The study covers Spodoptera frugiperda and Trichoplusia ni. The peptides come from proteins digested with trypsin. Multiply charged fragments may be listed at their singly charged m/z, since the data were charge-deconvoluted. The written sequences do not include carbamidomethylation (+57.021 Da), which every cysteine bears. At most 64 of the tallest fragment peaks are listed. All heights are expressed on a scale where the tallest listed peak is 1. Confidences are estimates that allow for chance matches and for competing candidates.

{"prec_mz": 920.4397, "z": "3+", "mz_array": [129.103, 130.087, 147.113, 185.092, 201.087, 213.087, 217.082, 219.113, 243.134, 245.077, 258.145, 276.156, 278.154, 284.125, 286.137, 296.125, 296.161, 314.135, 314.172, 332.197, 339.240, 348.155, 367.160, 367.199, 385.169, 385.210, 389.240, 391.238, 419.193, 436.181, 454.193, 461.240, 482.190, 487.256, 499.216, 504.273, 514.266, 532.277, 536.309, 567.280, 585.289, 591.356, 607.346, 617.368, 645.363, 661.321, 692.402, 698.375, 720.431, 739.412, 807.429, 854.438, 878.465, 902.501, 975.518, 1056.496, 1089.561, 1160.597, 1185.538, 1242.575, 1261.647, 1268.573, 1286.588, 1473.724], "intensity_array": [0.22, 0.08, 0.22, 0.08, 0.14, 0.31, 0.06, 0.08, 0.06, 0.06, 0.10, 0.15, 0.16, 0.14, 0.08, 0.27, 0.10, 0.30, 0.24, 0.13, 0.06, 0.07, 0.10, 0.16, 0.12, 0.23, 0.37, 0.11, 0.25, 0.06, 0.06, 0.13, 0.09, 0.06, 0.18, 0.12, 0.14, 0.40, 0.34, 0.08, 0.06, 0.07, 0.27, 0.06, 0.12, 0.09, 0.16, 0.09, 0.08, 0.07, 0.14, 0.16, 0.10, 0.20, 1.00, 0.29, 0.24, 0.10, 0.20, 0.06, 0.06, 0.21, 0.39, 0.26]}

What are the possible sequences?
KPLNQSADSDETPDTANPADTSLLMK (prob. 0.99)

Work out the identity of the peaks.
y9 at 975.518, b12 at 1286.588, internal TPD at 314.135, b10 at 1056.496, internal TPD-H2O at 296.125, y14 at 1473.724, y10 at 1089.561, y1-H2O at 129.103, y1 at 147.113, b12-H2O at 1268.573, b11 at 1185.538, internal PDTAN at 499.216, b8 at 854.438, y2 at 278.154, y6 at 692.402, internal PAD at 284.125, y7 at 807.429, internal PDTA at 385.169, y3 at 391.238, y11 at 1160.597, y8 at 878.465, y1-NH3 at 130.087, y5 at 591.356, b7 at 739.412, y12 at 1261.647, internal PADTSL at 585.289, b3 at 339.240

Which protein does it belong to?
RNA helicase (LOC118263311, A0A2H1VLL7, Spodoptera frugiperda), residues 26 to 51.